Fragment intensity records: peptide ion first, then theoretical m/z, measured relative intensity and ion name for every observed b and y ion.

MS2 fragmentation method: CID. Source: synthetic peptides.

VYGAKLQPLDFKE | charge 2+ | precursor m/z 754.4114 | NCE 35
263.139=3.5(b2) 276.155=22.8(y2) 320.160=8.5(b3) 380.721=0.1(b7++) 391.198=9.6(b4) 423.224=51.1(y3) 429.248=0.3(b8++) 485.790=0.5(b9++) 495.269=0.4(y8++) 519.293=7.5(b5)
538.251=13.9(y4) 543.303=2.4(b10++) 559.316=3.7(y9++) 594.835=2.4(y10++) 616.837=2.8(b11++) 623.346=19.5(y11++) 632.377=26.0(b6) 651.335=2.7(y5) 680.885=4.7(b12++) 704.877=20.6(y12++)
748.388=0.7(y6) 760.435=51.7(b7) 857.488=2.2(b8) 876.446=6.6(y7) 970.572=29.9(b9) 989.530=26.6(y8) 1085.599=100.0(b10) 1117.625=12.5(y9) 1188.662=2.4(y10) 1232.667=40.4(b11)
1245.684=17.5(y11) 1360.762=1.1(b12) 1408.747=0.5(y12)

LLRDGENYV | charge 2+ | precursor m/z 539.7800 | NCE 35
227.175=2.2(b2) 249.655=1.8(b4++) 278.166=4.7(b5++) 281.150=10.7(y2) 383.277=6.6(b3) 395.193=2.9(y3) 399.709=1.4(b7++) 481.241=100.0(b8++) 498.303=1.9(b4) 524.235=1.1(y4)
555.325=0.9(b5) 581.257=0.2(y5) 684.367=8.6(b6) 696.284=2.5(y6) 798.410=19.0(b7) 852.385=8.3(y7) 961.474=13.0(b8) 965.469=0.2(y8)

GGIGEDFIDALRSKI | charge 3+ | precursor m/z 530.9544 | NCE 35
228.134=4.9(b3) 252.169=0.1(y4++) 260.197=0.1(y2) 285.156=2.1(b4) 308.711=0.1(y5++) 344.229=1.9(y6++) 347.229=0.2(y3) 401.743=1.6(y7++) 414.198=1.5(b5) 458.285=1.6(y8++)
503.330=1.6(y4) 531.819=0.1(y9++) 589.332=10.8(y10++) 616.414=0.9(y5) 653.854=12.7(y11++) 666.333=0.1(b13++) 676.294=0.5(b7) 682.364=100.0(y12++) 687.451=1.0(y6) 730.381=2.9(b14++)
738.906=8.6(y13++) 767.417=0.3(y14++) 789.378=0.2(b8) 802.478=0.9(y7) 904.405=0.3(b9) 915.562=0.1(y8) 975.442=0.1(b10) 1088.526=0.1(b11) 1244.627=0.1(b12) 1331.659=0.1(b13)

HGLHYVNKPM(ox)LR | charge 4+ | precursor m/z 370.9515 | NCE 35
154.589=0.1(b3++) 175.119=4.0(y1) 195.088=11.6(b2) 203.436=0.3(b5+++) 218.123=0.6(y3++) 223.119=60.8(b4++) 236.459=4.4(b6+++) 258.815=0.2(y6+++) 266.649=16.5(y4++) 274.473=0.4(b7+++)
288.203=5.4(y2) 304.651=24.7(b5++) 308.172=22.3(b3) 317.172=0.9(b8+++) 330.697=6.3(y5++) 346.192=43.6(y8+++) 354.185=14.5(b6++) 387.718=68.8(y6++) 391.878=15.1(y9+++) 398.534=1.7(b10+++)
411.206=6.2(b7++) 429.573=4.8(y10+++) 435.238=4.0(y3) 436.229=3.7(b11+++) 437.252=89.4(y7++) 445.231=76.0(b4) 448.580=33.9(y11+++) 475.254=6.5(b8++) 518.784=100.0(y8++) 532.291=45.9(y4)
597.298=1.1(b10++) 608.294=5.9(b5) 653.840=0.2(b11++) 660.386=3.4(y5) 672.366=0.1(y11++) 707.362=2.2(b6) 774.429=4.1(y6) 821.405=1.9(b7) 873.497=0.1(y7)